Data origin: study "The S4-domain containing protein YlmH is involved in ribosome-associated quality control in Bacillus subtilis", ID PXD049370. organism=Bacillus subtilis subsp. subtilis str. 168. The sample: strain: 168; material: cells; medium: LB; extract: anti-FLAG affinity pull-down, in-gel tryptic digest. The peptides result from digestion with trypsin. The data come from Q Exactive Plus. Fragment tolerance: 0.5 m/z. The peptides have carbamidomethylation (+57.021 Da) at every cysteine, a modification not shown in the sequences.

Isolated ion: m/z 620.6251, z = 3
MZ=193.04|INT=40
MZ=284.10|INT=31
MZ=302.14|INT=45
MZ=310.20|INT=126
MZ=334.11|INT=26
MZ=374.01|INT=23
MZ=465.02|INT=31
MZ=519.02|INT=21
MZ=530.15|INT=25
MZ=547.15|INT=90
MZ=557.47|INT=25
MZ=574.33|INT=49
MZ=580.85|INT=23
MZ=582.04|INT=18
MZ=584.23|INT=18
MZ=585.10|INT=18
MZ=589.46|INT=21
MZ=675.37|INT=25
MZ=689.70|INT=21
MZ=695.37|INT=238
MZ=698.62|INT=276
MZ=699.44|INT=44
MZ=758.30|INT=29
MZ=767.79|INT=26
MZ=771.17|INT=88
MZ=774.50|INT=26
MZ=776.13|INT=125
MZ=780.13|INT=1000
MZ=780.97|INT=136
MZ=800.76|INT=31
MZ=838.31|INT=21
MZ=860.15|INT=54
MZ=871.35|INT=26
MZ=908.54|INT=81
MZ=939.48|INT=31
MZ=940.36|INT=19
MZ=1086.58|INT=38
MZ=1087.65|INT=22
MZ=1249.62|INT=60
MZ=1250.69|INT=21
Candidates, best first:
1. (ac)-VCYFTSNGITHIDYK - good
Modifications: acetylation on the N-terminus
Elemental formula: C84H122N20O26S
Explained intensity: 68%
Bonds covered: 6 of 14
Organism: Bacillus subtilis
Precursor neutral mass: 1858.853 Da
Residues the ladder does not order: F4-T5, S6-T10, H11-D13, Y14-K15
Ion assignments: 310.20 [y2+], 675.37 [y5+], 574.33 [y10++], 698.62 [y12++], 780.13 [y13++], 860.15 [y14++], 302.14 [b2+], 776.13 [b13++], 758.30 [y6-H2O+], 771.17 [y13-H2O++], 284.10 [b2-H2O+], 695.37 [b5-H2O+]